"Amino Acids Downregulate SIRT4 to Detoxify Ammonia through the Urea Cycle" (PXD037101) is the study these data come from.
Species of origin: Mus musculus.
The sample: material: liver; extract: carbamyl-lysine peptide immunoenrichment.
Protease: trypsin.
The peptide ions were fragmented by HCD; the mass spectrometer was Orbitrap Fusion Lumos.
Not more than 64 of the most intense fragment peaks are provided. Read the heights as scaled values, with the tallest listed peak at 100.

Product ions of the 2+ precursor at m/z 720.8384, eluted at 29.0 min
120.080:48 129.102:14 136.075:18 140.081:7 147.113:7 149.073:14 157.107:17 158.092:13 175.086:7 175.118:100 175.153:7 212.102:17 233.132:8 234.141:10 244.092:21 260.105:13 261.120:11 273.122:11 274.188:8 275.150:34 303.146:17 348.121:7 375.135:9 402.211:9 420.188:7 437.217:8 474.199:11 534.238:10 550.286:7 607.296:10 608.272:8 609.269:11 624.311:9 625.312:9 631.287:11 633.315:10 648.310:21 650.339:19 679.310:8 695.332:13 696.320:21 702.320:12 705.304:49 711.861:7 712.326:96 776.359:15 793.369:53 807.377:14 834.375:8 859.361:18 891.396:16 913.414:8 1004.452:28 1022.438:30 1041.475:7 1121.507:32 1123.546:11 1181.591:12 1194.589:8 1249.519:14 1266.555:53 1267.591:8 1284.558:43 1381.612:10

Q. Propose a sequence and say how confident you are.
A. RYVMGDAPNFDR [very high]

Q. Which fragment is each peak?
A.
| m/z | ion |
|---|---|
| 175.118 | y1 |
| 712.326 | p-17(2+) |
| 793.369 | b7 |
| 1266.555 | b11 |
| 705.304 | b6-17 |
| 120.080 | Imm-F |
| 1284.558 | y11 |
| 1121.507 | y10 |
| 1022.438 | y9 |
| 1004.452 | b9 |
| 648.310 | y5 |
| 244.092 | internal GDA |
| 136.075 | Imm-Y |
| 212.102 | internal PN |
| 157.107 | y1-18 |
| 303.146 | b2-17 |
| 891.396 | y8 |
| 1249.519 | b11-17 |
| 158.092 | y1-17 |
| 702.320 | y6-17 |
| 474.199 | internal PNFD |
| 631.287 | y5-17 |
| 273.122 | y2-17 |
| 534.238 | y4-17 |
| 607.296 | b5 |
| 375.135 | internal MGDA |
| 402.211 | b3-17 |
| 834.375 | y7 |
| 437.217 | y3 |
| 550.286 | b4 |
| 420.188 | y3-17 |